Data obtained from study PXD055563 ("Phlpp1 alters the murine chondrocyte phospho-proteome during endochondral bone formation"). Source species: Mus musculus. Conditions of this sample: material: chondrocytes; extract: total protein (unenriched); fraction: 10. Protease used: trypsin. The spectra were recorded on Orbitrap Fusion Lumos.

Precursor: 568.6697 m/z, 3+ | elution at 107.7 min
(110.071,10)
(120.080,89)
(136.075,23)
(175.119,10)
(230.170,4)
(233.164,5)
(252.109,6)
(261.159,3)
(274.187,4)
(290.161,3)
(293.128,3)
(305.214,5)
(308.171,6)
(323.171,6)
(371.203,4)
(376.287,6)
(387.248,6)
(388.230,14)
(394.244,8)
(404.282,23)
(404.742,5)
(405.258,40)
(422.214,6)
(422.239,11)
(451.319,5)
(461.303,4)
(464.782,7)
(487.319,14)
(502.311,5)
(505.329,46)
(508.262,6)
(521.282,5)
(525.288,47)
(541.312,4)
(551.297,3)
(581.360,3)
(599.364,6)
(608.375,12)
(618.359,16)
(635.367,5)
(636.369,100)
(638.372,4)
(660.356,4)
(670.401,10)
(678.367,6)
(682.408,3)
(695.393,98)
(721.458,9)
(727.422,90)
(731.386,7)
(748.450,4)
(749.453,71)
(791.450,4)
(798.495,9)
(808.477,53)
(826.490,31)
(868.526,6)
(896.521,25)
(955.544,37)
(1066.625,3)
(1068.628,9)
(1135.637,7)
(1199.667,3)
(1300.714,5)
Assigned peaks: H immonium at 110.071; F immonium at 120.080; y1 at 175.119; int LF-CO at 233.164; int HN at 252.109; int LF at 261.159; y2 at 274.187; whole tag at 305.214; int GLH at 308.171; y3-NH3 at 371.203; a1 at 376.287; y3 at 388.230; b1 at 404.282; y7^2 at 404.742; int GLHN at 422.214; b2-H2O at 487.319; b2 at 505.329; y4-NH3 at 508.262; y4 at 525.288; a3 at 608.375; b3-H2O at 618.359; b3 at 636.369; y5 at 638.372; y6-NH3 at 678.367; y6 at 695.393; a4 at 721.458; b4 at 749.453; y7-NH3 at 791.450; y7 at 808.477; a5 at 868.526; b5 at 896.521; y8 at 955.544; b7 at 1066.625; y9 at 1068.628; y10 at 1199.667; y11 at 1300.714
Top candidate: (+304.21)-VTMLFLGLHNVR (prob. 99%)
Modifications: a TMTpro tag on the N-terminus
Molecular formula: C72[13C]7H131N19[15N]2O18S
Monoisotopic mass: 1702.9877 Da
Mass error: -0.3 ppm
Cleavages seen: 11 of 11
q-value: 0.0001
Protein's organism: Mus musculus
Neutral mass: 1702.987 Da
Residues the ladder does not order: none